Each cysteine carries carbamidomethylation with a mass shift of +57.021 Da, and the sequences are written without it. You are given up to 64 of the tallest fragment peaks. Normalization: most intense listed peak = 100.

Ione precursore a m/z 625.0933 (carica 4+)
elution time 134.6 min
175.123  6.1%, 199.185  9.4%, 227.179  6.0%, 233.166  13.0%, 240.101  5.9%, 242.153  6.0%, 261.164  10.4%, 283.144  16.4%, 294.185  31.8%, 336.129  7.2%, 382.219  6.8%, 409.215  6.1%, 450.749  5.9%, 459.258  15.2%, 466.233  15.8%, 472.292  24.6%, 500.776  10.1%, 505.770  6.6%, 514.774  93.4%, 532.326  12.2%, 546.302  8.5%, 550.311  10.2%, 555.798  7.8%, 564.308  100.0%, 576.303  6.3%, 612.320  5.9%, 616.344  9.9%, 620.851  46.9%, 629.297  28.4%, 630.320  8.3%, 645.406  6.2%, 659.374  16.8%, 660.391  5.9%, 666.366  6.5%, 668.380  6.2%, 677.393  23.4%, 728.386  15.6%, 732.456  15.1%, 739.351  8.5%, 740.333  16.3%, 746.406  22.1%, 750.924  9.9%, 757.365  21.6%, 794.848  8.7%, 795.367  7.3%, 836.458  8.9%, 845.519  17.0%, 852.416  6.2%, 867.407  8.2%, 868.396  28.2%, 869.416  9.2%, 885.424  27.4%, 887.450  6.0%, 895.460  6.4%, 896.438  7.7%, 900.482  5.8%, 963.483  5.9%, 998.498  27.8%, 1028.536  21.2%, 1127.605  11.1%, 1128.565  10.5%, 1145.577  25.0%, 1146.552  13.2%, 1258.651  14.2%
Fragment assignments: 242.153: b2 +LQ, 1127.605: b9, 564.308: b9 2+, 620.851: b10 2+ +L, 677.393: b11 2+ +L, 750.924: b12 2+ +F, 852.416: y8-NH3, 555.798: b9-NH3 2+, 668.380: b11-H2O 2+
Possible sequences:
#1 LQNVHPYFKLLFQGINSVWGH (prob. 0.90)
Modified residues: none | Monoisotopic mass: 2496.3066 Da | Intensity explained: 22% | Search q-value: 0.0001 | From protein: Isoform 3 of ATP-dependent DNA helicase PIF1 (PIF1, Q9H611-3) | Residues the ladder does not order: L1-Q2, N3-K9, Q13-H21

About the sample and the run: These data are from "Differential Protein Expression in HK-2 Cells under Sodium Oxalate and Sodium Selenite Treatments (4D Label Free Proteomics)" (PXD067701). The sample material stems from Homo sapiens. Experimental condition: strain: HK-2; material: cells. The digestion used trypsin. MS instrument: Q Exactive | fragmentation: HCD.